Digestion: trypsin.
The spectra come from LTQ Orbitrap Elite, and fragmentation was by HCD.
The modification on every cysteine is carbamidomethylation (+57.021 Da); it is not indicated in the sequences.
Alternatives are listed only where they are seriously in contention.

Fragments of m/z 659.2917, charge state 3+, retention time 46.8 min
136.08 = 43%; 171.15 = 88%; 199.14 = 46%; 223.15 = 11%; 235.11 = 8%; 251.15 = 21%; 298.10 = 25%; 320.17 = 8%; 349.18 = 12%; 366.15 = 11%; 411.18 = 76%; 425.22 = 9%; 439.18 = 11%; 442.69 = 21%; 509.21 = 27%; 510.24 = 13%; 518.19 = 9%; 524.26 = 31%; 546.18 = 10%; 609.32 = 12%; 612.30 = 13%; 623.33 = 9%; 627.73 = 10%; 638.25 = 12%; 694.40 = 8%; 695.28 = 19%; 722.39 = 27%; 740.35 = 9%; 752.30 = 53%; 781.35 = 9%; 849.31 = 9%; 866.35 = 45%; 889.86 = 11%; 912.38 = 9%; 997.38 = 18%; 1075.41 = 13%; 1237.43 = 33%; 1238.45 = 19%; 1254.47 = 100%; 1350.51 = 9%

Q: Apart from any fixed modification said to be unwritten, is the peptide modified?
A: Yes, deamidation on Q13.

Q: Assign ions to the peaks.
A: 349.18: y3 +SSR, 509.21: y4 +C, 638.25: y5 +Q(+0.98), 695.28: y6 +G, 752.30: y7 +G, 866.35: y8 +N, 997.38: y9 +M, 1254.47: y11 +PC, 627.73: y11²⁺, 199.14: b2 +VV, 609.32: b5 +ICH, 722.39: b6 +L, 849.31: y8-NH3, 1237.43: y11-NH3, 1350.51: y12-NH3, 171.15: a2, 694.40: a6, 223.15: internal HL-CO, 251.15: internal HL, 298.10: internal CH, 411.18: internal ICH, 510.24: internal VICH, 524.26: internal ICHL

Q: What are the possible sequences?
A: VVICHLPCMNGGQ(+0.98)CSSR
Confidence: firm

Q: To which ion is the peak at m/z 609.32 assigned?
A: At m/z 609.32: b5, corresponding to the first 5 residues (VVICH), charge 1+.

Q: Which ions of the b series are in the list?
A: b2, b5 and b6.

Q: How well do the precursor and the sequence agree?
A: Since the calculated m/z is 659.2917, the error works out to 0.0 ppm.

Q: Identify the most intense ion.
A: m/z 1254.47 is assigned as y11, that is, the last 11 residues (PCMNGGQCSSR), charge 1+.